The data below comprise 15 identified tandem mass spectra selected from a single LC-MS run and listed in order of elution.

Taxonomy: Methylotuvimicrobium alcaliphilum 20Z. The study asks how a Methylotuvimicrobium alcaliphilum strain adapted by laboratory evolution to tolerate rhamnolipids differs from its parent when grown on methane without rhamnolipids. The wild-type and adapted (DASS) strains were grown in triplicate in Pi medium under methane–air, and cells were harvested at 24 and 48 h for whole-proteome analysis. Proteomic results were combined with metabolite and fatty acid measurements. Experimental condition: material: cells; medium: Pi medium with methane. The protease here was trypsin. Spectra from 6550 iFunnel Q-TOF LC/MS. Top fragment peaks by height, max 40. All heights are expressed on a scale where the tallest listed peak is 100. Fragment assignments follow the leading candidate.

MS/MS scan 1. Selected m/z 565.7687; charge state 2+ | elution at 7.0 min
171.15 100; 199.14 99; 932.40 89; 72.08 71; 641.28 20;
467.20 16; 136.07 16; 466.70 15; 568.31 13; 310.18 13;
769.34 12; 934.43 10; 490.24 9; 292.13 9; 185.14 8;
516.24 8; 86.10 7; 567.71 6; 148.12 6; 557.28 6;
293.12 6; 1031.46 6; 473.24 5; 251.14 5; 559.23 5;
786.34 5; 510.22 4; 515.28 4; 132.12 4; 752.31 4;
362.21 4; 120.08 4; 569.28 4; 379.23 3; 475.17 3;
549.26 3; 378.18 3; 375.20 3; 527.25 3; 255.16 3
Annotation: [(171.15, "a2"), (199.14, "b2"), (932.40, "y7"), (72.08, "imm. V"), (641.28, "y5"), (467.20, "y7^2 iso1"), (136.07, "imm. Y"), (466.70, "y7^2"), (310.18, "y2"), (769.34, "y6"), (292.13, "int. YQ"), (516.24, "y8^2"), (1031.46, "y8"), (473.24, "b4-NH3"), (752.31, "y6-NH3"), (362.21, "b3")]
Proposed peptide: VVYQDSEYK
Confidence in the match: 0.99
Chemical formula: C51H75N11O18; Matched intensity: 79%; Bonds covered: 5 of 8; Taxon: Methylotuvimicrobium alcaliphilum; Measured neutral mass: 1129.523 Da

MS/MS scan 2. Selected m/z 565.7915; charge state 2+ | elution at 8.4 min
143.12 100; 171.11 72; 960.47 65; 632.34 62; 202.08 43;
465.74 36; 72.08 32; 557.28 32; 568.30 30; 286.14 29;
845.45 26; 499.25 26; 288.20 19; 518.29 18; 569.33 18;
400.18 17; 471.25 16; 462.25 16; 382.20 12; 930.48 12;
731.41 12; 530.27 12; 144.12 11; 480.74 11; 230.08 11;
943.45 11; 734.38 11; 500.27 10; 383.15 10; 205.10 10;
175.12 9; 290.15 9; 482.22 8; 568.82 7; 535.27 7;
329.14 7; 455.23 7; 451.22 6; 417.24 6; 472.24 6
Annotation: [(143.12, "a2"), (171.11, "b2"), (960.47, "y8"), (632.34, "y5"), (202.08, "int. DN-CO"), (72.08, "imm. V"), (557.28, "precursor-NH3^2"), (286.14, "b3"), (845.45, "y7"), (499.25, "b5"), (288.20, "y2"), (518.29, "y4"), (400.18, "b4"), (471.25, "a5"), (731.41, "y6"), (530.27, "y9^2"), (480.74, "y8^2"), (230.08, "int. DN"), (943.45, "y8-NH3"), (383.15, "b4-NH3"), (175.12, "y1"), (482.22, "b5-NH3"), (329.14, "int. VDN"), (417.24, "y3")]
Proposed peptide: AVDNVNTEIR
Confidence in the match: 0.99
Chemical formula: C46H79N15O18; Matched intensity: 76%; Bonds covered: 9 of 9; Taxon: Methylotuvimicrobium alcaliphilum; Measured neutral mass: 1129.568 Da

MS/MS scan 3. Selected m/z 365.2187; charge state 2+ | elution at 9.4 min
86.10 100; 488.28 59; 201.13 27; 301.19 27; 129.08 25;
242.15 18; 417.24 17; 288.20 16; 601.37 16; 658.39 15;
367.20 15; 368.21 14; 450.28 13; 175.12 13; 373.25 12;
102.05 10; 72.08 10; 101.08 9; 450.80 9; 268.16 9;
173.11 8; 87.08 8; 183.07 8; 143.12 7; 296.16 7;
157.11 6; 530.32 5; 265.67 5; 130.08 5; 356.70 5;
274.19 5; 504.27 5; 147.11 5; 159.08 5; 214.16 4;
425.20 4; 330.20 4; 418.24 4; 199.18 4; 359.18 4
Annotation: [(86.10, "imm. L/I"), (488.28, "y4"), (301.19, "y5^2"), (242.15, "b3"), (601.37, "y5"), (658.39, "y6"), (175.12, "y1"), (373.25, "y3"), (72.08, "imm. V"), (157.11, "y1-H2O"), (274.19, "y2"), (214.16, "a3")]
Proposed peptide: AGIDVVR
Confidence in the match: 0.90
Chemical formula: C31H56N10O10; Matched intensity: 53%; Bonds covered: 6 of 6; Taxon: Methylotuvimicrobium alcaliphilum; Measured neutral mass: 728.423 Da

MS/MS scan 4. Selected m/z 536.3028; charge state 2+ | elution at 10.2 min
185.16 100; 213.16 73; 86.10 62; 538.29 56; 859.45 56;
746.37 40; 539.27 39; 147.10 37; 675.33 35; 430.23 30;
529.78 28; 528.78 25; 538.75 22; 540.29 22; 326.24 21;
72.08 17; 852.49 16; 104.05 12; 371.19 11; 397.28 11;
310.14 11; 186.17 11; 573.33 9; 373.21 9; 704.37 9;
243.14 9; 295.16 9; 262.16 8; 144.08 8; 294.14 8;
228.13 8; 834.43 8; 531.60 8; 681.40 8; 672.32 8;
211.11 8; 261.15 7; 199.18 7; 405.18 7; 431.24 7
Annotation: [(213.16, "b2"), (86.10, "imm. L/I"), (859.45, "y9"), (746.37, "y8"), (675.33, "y7"), (430.23, "y9^2"), (326.24, "b3"), (72.08, "imm. V"), (397.28, "b4"), (373.21, "y3"), (681.40, "b8-H2O")]
Proposed peptide: LVLAGGSTPEK
Confidence in the match: 0.90
Chemical formula: C47H82N12O16; Matched intensity: 41%; Bonds covered: 4 of 10; Taxon: Methylotuvimicrobium alcaliphilum; Measured neutral mass: 1070.591 Da

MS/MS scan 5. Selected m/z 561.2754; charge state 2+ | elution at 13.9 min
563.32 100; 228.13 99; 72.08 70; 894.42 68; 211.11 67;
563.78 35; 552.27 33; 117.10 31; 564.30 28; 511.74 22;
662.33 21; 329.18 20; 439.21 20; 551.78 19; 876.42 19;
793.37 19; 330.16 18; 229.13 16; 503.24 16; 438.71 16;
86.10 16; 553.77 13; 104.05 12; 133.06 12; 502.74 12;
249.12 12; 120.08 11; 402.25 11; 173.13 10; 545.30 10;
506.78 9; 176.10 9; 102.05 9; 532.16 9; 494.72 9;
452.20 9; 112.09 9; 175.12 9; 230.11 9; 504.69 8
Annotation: [(228.13, "b2"), (72.08, "imm. V"), (894.42, "y7"), (211.11, "b2-NH3"), (552.27, "precursor-H2O^2"), (511.74, "y8^2"), (662.33, "y5"), (329.18, "b3"), (876.42, "y7-H2O"), (793.37, "y6"), (503.24, "y8-NH3^2"), (438.71, "y7-H2O^2"), (86.10, "imm. L/I"), (104.05, "imm. M"), (502.74, "y8-H2O^2"), (402.25, "y3"), (102.05, "imm. E"), (112.09, "imm. R-NH3"), (175.12, "y1"), (230.11, "int. QT")]
Proposed peptide: VQTMMENLR
Confidence in the match: 0.99
Chemical formula: C45H80N14O15S2; Matched intensity: 59%; Bonds covered: 6 of 8; Taxon: Methylotuvimicrobium alcaliphilum; Measured neutral mass: 1120.536 Da

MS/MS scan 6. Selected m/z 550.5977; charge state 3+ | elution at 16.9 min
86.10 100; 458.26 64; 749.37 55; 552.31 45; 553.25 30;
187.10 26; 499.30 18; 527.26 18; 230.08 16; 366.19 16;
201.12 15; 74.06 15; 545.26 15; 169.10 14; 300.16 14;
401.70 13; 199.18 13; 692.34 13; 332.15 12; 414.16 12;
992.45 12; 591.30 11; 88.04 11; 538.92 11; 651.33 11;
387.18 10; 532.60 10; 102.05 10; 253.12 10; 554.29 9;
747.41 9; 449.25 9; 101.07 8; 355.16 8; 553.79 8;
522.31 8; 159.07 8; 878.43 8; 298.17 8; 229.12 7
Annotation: [(86.10, "imm. L/I"), (458.26, "y4-H2O"), (749.37, "y7"), (230.08, "b2"), (201.12, "int. SI"), (74.06, "y1^2"), (401.70, "y8-H2O^2"), (692.34, "y6"), (414.16, "b4-H2O"), (992.45, "y10"), (591.30, "y5"), (88.04, "a1"), (651.33, "y13-H2O^2"), (102.05, "imm. E"), (159.07, "int. GT"), (229.12, "int. ID")]
Proposed peptide: DNTTIIDGAGTDESIK
Confidence in the match: 0.90
Chemical formula: C67H112N18O30; Matched intensity: 53%; Bonds covered: 6 of 15; Taxon: Methylotuvimicrobium alcaliphilum; Measured neutral mass: 1648.771 Da

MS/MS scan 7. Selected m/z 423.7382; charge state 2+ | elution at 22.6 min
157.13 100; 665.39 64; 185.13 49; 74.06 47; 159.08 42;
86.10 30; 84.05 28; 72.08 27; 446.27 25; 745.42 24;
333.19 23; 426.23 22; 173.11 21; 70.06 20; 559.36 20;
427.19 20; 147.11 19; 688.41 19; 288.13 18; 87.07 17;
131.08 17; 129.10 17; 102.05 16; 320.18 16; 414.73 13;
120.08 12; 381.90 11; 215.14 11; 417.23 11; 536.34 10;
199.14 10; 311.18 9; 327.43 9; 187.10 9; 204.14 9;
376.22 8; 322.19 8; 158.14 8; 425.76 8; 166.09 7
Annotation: [(74.06, "a1"), (159.08, "b2"), (86.10, "imm. L/I"), (446.27, "y3"), (745.42, "y6"), (333.19, "y2"), (559.36, "y4"), (147.11, "y1"), (688.41, "y5"), (129.10, "y1-H2O"), (102.05, "imm. E"), (414.73, "precursor-H2O^2")]
Proposed peptide: TGELLWK
Confidence in the match: 0.99
Chemical formula: C40H63N9O11; Matched intensity: 34%; Bonds covered: 6 of 6; Taxon: Methylotuvimicrobium alcaliphilum; Measured neutral mass: 845.462 Da

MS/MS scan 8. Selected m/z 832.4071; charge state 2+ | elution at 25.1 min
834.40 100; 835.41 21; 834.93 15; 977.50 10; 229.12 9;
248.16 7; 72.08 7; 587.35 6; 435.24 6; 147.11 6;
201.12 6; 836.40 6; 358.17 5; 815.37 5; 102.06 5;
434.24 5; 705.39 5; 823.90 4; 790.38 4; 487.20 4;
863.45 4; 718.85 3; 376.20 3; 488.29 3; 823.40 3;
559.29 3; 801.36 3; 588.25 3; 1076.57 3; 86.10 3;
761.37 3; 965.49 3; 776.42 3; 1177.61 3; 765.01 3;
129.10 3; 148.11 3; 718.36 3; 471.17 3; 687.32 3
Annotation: [(977.50, "y9"), (229.12, "b2"), (248.16, "y2"), (72.08, "imm. V"), (147.11, "y1"), (201.12, "a2"), (358.17, "b3"), (102.06, "imm. E"), (434.24, "y3"), (705.39, "y6"), (823.90, "precursor-NH3^2"), (487.20, "b4"), (863.45, "y8"), (823.40, "precursor-H2O^2"), (801.36, "b7"), (588.25, "b5"), (1076.57, "y10"), (86.10, "imm. L/I"), (776.42, "y7"), (1177.61, "y11"), (129.10, "y1-H2O"), (718.36, "y13^2"), (687.32, "b6")]
Proposed peptide: VEEETVNSASALWTK
Confidence in the match: 0.99
Chemical formula: C72H114N18O27; Matched intensity: 36%; Bonds covered: 11 of 14; Taxon: Methylotuvimicrobium alcaliphilum; Measured neutral mass: 1662.800 Da

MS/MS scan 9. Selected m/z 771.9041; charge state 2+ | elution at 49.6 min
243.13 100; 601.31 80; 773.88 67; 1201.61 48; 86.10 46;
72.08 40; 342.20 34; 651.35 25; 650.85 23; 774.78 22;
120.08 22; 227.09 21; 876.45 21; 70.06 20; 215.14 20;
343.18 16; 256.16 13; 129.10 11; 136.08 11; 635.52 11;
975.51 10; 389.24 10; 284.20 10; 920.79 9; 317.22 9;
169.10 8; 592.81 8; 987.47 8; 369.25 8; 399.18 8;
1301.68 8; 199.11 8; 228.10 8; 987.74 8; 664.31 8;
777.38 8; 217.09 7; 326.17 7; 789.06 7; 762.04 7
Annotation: [(243.13, "b2"), (601.31, "y11^2"), (1201.61, "y11"), (86.10, "imm. L/I"), (72.08, "imm. V"), (342.20, "b3"), (651.35, "y12^2 iso1"), (650.85, "y12^2"), (876.45, "y8"), (70.06, "imm. P"), (215.14, "a2"), (975.51, "y9"), (389.24, "y3"), (326.17, "int. EVP")]
Proposed peptide: LEVPEVGEGMIEIK
Confidence in the match: 0.90
Chemical formula: C68H115N15O23S; Matched intensity: 59%; Bonds covered: 5 of 13; Taxon: Methylotuvimicrobium alcaliphilum; Measured neutral mass: 1541.794 Da

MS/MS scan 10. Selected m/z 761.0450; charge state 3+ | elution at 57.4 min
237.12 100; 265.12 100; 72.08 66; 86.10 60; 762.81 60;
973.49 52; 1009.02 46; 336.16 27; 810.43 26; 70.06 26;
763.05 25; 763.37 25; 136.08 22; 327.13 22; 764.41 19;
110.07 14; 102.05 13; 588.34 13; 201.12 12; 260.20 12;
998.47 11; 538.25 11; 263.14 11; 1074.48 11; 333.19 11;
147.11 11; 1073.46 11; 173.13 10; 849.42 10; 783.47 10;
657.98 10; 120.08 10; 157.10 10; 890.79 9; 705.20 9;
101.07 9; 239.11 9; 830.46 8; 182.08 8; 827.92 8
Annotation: [(237.12, "a2"), (265.12, "b2"), (72.08, "imm. V"), (86.10, "imm. L/I"), (973.49, "y18^2"), (1009.02, "y19^2"), (336.16, "b3"), (810.43, "y15^2"), (136.08, "imm. Y"), (327.13, "int. PND"), (110.07, "imm. H"), (102.05, "imm. E"), (588.34, "y6"), (260.20, "y2"), (147.11, "y1"), (157.10, "int. GV"), (830.46, "y8")]
Proposed peptide: TYAPNDPHLVDDLLEGGVDIK
Confidence in the match: 0.90
Chemical formula: C101H157N25O35; Matched intensity: 64%; Bonds covered: 7 of 20; Taxon: Methylotuvimicrobium alcaliphilum; Measured neutral mass: 2280.113 Da

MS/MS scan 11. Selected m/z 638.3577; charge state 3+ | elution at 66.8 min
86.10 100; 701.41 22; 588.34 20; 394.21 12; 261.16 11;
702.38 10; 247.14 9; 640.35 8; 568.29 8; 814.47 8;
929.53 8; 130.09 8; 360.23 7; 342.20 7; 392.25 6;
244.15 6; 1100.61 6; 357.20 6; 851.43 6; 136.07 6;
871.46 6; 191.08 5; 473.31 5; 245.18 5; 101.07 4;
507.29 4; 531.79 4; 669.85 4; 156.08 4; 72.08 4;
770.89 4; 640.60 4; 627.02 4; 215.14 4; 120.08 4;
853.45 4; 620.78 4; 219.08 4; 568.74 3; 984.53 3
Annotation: [(86.10, "imm. L/I"), (701.41, "y6"), (588.34, "y5"), (929.53, "y8"), (130.09, "y1-NH3"), (342.20, "y6-H2O^2"), (871.46, "b9"), (473.31, "y4"), (101.07, "imm. Q"), (72.08, "imm. V"), (853.45, "b9-H2O"), (984.53, "b10")]
Proposed peptide: TTQIAADLGLDIIDVQVK
Confidence in the match: 0.90
Chemical formula: C84H145N21O29; Matched intensity: 54%; Bonds covered: 5 of 17; Taxon: Methylotuvimicrobium alcaliphilum; Measured neutral mass: 1912.051 Da

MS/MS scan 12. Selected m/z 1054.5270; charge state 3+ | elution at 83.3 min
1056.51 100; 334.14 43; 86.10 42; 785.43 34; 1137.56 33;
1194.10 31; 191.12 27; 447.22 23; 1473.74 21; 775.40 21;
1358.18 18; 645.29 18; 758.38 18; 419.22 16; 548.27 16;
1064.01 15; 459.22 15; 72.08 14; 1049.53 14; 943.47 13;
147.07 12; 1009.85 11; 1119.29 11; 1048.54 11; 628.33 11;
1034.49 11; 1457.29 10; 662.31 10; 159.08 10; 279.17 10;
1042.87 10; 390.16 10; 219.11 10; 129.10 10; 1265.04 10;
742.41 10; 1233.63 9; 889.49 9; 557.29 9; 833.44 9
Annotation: [(334.14, "b3"), (86.10, "imm. L/I"), (785.43, "y7"), (1137.56, "y21^2"), (1194.10, "y22^2"), (191.12, "a2"), (447.22, "b4"), (775.40, "b7"), (1358.18, "y25^2"), (645.29, "b6-NH3"), (758.38, "b7-NH3"), (548.27, "b5"), (1064.01, "y20^2"), (72.08, "imm. V"), (1048.54, "precursor-H2O^3"), (662.31, "b6"), (159.08, "int. SA"), (219.11, "b2"), (129.10, "y1-H2O")]
Proposed peptide: FADLTNILFDQAILSEGGQLDDPSAFVHK
Confidence in the match: 0.90
Chemical formula: C143H217N35O46; Matched intensity: 55%; Bonds covered: 9 of 28; Taxon: Methylotuvimicrobium alcaliphilum; Measured neutral mass: 3160.559 Da

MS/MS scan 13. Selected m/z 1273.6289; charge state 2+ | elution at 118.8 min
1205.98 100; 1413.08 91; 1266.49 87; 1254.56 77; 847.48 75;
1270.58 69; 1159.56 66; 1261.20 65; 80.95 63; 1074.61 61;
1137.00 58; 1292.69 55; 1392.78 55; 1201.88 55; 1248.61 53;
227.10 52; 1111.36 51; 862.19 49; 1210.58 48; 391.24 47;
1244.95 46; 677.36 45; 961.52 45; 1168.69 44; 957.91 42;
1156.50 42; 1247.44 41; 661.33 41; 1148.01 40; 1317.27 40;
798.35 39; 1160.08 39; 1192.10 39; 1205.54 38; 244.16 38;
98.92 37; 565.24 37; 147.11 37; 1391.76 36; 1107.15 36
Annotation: [(1254.56, "b11"), (847.48, "y8"), (1159.56, "y21^2"), (1074.61, "y10"), (1292.69, "y12"), (391.24, "y3"), (677.36, "y6"), (961.52, "y9"), (798.35, "b7"), (147.11, "y1"), (1391.76, "y13")]
Proposed peptide: DLPDEDIEDIVAFLNGLTGQFPK
Confidence in the match: 0.90
Chemical formula: C115H176N26O39; Matched intensity: 28%; Bonds covered: 10 of 22; Taxon: Methylotuvimicrobium alcaliphilum; Measured neutral mass: 2545.243 Da

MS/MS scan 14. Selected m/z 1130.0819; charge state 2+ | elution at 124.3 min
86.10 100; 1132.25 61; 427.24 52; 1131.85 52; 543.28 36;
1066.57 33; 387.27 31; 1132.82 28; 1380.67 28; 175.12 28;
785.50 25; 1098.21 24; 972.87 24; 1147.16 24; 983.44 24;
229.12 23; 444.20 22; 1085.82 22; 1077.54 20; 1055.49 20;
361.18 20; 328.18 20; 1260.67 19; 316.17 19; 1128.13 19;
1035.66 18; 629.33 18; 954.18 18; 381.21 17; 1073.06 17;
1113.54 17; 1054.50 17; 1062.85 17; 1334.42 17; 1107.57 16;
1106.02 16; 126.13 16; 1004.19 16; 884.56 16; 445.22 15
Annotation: [(86.10, "imm. L/I"), (543.28, "b5"), (387.27, "y3"), (785.50, "y7"), (444.20, "b4"), (328.18, "int. VLD"), (1260.67, "y11"), (884.56, "y8")]
Proposed peptide: VDTQVLDDIMNMVGELVLVR
Confidence in the match: 0.90
Chemical formula: C97H167N25O32S2; Matched intensity: 26%; Bonds covered: 6 of 19; Taxon: Methylotuvimicrobium alcaliphilum; Measured neutral mass: 2258.149 Da

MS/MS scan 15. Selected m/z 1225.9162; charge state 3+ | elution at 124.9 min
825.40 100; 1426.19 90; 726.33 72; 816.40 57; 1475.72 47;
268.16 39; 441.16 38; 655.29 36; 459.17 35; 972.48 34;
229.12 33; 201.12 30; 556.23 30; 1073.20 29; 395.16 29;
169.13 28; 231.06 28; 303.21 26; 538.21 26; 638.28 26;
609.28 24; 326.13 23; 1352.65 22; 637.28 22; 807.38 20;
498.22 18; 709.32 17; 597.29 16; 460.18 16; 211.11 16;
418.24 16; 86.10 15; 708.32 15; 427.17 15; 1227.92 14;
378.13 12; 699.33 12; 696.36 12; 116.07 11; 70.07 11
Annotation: [(825.40, "b8"), (1426.19, "y24^2"), (726.33, "b7"), (816.40, "y6"), (1475.72, "y25^2"), (268.16, "int. PVA"), (441.16, "b4-H2O"), (655.29, "b6"), (459.17, "b4"), (229.12, "b2"), (201.12, "a2"), (556.23, "b5"), (231.06, "int. DD"), (303.21, "y2"), (538.21, "b5-H2O"), (326.13, "b3-H2O"), (1352.65, "y23^2"), (637.28, "b6-H2O"), (807.38, "b8-H2O"), (211.11, "b2-H2O"), (418.24, "y3"), (86.10, "imm. L/I"), (708.32, "b7-H2O"), (378.13, "int. FDD"), (70.07, "imm. P")]
Proposed peptide: EVDDPVAVFDDFIETIDILAEELDGVPWDDKR
Confidence in the match: 0.90
Chemical formula: C165H247N37O58; Matched intensity: 74%; Bonds covered: 10 of 31; Taxon: Methylotuvimicrobium alcaliphilum; Measured neutral mass: 3674.727 Da